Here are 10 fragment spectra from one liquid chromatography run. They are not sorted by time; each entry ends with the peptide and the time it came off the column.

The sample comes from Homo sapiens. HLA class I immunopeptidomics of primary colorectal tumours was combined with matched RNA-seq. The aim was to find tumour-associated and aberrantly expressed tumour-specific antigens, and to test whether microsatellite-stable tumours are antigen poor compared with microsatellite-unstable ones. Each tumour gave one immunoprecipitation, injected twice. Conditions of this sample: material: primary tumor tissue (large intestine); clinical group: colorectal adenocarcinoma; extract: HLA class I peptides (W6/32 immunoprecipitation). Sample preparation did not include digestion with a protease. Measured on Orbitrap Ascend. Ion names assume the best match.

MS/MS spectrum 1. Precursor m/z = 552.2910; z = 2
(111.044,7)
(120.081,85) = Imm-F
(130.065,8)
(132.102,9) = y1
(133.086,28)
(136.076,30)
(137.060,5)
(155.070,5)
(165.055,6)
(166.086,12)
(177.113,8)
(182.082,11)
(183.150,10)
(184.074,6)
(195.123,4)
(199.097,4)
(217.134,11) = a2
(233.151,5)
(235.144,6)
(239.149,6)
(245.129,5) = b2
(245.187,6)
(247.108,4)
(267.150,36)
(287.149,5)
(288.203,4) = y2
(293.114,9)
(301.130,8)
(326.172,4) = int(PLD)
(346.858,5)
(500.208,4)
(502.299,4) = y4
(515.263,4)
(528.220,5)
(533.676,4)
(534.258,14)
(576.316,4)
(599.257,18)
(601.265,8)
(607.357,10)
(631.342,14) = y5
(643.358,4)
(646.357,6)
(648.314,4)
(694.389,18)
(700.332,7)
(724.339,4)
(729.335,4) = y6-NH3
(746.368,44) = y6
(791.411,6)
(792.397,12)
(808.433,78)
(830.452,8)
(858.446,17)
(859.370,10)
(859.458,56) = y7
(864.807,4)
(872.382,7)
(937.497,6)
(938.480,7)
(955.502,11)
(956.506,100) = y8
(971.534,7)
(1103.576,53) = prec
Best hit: FPLDEVDRL - 99%
RT (min): 91.0

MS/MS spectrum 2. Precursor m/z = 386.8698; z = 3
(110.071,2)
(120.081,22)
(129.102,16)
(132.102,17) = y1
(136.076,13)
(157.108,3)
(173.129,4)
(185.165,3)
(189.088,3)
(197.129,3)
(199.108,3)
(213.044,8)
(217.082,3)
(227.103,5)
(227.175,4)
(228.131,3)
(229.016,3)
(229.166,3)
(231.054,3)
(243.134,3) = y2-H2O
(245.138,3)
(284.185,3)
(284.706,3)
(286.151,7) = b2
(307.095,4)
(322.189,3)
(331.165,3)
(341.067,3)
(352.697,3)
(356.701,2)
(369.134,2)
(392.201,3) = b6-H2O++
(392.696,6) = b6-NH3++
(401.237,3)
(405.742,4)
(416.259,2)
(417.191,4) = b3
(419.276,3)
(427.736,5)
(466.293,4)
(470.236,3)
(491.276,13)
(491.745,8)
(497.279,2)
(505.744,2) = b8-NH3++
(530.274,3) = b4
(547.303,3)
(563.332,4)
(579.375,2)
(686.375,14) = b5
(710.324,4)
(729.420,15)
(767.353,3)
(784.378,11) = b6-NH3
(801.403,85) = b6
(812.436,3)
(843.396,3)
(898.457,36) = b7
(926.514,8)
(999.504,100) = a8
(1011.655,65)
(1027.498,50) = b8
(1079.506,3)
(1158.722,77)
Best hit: REMLRDPEL - 99%
RT (min): 52.7

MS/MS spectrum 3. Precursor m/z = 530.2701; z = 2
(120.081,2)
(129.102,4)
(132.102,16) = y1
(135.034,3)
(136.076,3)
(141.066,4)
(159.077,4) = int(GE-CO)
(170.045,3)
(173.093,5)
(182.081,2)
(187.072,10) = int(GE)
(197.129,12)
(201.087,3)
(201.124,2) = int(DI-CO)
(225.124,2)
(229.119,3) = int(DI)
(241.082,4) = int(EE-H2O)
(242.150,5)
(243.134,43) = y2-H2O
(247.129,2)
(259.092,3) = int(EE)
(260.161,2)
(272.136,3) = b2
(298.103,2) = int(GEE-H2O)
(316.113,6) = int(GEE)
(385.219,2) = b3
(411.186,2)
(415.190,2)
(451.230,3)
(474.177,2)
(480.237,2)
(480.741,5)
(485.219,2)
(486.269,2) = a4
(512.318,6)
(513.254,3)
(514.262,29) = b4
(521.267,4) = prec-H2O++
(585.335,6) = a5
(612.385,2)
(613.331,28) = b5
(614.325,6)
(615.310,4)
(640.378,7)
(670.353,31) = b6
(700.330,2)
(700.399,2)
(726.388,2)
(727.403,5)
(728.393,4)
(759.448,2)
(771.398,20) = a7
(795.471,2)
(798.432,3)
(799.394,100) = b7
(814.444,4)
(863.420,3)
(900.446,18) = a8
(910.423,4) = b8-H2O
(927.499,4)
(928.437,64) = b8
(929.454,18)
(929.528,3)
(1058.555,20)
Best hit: RDIEVGEEL - 99%
RT (min): 58.6

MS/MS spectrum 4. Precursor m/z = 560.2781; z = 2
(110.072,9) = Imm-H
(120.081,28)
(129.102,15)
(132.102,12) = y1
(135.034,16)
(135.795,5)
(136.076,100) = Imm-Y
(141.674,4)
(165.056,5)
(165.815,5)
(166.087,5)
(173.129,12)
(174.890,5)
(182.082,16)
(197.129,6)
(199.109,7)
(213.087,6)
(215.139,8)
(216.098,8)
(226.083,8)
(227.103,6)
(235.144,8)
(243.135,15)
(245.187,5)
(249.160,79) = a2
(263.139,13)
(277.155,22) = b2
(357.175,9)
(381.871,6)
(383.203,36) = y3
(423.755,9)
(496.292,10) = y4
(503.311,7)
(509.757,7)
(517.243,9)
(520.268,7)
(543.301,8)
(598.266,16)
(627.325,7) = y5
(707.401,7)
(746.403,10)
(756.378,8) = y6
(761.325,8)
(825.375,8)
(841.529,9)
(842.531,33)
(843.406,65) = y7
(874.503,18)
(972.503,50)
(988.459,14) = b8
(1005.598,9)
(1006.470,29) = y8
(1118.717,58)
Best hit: IYSEMIHNL - 99%
RT (min): 77.5

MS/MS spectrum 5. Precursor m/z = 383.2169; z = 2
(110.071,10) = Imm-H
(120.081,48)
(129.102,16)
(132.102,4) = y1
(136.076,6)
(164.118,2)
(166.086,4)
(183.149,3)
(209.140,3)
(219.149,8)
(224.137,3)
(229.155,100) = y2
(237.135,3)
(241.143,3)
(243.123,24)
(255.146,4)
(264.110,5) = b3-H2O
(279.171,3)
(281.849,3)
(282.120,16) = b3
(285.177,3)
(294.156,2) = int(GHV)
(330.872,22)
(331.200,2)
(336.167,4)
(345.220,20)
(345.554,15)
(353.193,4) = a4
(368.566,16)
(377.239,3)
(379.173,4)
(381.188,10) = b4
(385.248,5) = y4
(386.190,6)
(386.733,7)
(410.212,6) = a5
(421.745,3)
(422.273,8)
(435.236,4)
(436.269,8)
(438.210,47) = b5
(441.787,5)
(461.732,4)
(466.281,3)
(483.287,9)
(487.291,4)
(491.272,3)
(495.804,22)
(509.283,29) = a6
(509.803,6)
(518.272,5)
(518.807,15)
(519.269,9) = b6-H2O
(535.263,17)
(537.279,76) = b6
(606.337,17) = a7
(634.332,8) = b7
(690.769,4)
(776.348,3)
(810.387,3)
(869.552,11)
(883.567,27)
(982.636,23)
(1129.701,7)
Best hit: SGHVGVPL - 98%
RT (min): 48.4

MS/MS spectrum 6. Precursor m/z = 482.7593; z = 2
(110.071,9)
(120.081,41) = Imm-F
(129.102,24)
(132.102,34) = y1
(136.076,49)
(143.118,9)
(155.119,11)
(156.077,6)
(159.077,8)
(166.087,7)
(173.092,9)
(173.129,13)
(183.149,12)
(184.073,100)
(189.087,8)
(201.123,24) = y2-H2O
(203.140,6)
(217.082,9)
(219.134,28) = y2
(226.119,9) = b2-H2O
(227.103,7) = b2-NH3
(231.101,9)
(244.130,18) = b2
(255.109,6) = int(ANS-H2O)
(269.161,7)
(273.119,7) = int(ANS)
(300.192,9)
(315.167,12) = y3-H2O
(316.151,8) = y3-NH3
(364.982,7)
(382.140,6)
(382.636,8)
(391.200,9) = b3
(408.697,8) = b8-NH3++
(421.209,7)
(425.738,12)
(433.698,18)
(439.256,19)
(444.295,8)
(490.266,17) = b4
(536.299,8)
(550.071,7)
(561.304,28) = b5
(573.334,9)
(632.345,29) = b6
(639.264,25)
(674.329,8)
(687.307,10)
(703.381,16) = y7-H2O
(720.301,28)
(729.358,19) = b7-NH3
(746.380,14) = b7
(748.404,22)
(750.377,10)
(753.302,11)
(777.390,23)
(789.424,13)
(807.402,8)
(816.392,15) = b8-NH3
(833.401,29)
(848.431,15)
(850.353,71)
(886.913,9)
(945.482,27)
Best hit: KDFVAANSL - 99%
RT (min): 56.5

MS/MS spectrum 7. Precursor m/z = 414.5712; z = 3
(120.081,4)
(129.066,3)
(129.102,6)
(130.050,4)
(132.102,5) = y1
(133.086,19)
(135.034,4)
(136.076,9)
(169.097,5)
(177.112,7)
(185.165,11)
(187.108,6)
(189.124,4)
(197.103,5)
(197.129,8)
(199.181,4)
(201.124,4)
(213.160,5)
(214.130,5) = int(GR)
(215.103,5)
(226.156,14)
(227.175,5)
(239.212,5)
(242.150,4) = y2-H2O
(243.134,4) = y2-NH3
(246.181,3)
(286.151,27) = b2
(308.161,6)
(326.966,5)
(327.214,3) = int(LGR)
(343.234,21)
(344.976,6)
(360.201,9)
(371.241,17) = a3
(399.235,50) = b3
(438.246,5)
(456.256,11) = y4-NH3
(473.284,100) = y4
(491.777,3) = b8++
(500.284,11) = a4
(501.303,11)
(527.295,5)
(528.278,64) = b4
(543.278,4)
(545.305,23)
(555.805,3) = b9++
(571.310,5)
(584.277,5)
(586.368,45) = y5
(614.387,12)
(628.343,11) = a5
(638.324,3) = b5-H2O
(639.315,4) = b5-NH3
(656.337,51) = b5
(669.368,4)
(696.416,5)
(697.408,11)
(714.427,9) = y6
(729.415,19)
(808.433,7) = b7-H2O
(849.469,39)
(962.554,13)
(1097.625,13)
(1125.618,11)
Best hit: RELEQLGRQL - 99%
RT (min): 53.9

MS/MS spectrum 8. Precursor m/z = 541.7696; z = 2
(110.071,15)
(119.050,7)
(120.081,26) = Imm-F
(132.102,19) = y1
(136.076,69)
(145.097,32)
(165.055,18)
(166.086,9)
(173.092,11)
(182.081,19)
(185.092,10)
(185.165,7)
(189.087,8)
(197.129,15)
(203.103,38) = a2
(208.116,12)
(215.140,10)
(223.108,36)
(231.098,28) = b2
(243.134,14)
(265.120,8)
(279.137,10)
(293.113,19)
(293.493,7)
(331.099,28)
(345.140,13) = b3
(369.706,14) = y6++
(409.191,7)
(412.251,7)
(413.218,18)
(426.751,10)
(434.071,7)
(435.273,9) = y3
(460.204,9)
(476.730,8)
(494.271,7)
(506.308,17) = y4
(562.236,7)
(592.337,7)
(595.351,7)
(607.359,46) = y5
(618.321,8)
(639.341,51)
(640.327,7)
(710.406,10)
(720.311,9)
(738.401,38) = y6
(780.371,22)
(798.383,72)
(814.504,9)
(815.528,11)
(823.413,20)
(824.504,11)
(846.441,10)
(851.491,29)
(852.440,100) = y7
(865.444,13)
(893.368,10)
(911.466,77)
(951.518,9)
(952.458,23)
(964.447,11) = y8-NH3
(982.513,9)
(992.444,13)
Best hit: TENMTAFRL - 99%
RT (min): 81.0

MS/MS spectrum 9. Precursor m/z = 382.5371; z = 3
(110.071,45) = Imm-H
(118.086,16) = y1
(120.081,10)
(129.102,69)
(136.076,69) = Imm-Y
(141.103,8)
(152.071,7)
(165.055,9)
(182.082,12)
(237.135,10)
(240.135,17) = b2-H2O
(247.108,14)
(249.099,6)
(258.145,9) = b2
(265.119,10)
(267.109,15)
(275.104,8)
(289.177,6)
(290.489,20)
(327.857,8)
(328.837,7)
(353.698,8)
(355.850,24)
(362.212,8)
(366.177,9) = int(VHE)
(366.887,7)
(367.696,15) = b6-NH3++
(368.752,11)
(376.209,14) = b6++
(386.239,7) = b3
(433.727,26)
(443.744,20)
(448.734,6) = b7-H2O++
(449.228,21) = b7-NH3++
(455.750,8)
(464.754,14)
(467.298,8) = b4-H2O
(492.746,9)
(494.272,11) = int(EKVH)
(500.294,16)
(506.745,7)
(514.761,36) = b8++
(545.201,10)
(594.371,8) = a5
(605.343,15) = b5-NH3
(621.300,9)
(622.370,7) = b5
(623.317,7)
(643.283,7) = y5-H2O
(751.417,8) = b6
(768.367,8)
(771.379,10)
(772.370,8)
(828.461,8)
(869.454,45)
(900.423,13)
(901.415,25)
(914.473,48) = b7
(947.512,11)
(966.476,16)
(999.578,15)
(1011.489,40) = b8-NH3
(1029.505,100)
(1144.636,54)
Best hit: KEKVHEYNV - 99%
RT (min): 21.1

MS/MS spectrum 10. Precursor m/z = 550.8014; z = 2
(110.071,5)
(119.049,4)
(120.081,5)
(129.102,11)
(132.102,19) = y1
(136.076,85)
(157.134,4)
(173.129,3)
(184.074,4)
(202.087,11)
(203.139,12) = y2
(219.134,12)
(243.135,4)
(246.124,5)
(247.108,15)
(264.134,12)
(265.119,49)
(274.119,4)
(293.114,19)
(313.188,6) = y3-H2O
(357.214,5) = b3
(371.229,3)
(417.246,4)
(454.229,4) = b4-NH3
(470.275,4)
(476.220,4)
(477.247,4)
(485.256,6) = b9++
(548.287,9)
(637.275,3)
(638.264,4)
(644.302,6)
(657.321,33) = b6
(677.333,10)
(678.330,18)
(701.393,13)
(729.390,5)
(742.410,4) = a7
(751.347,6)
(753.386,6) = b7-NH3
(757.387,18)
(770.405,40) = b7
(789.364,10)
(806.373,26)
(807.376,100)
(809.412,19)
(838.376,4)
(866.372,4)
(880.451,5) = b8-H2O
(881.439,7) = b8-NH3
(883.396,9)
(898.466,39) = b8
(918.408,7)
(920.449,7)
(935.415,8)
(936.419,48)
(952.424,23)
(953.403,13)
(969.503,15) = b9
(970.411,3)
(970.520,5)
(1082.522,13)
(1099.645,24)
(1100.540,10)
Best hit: KEVNEGIQAL - 99%
RT (min): 53.4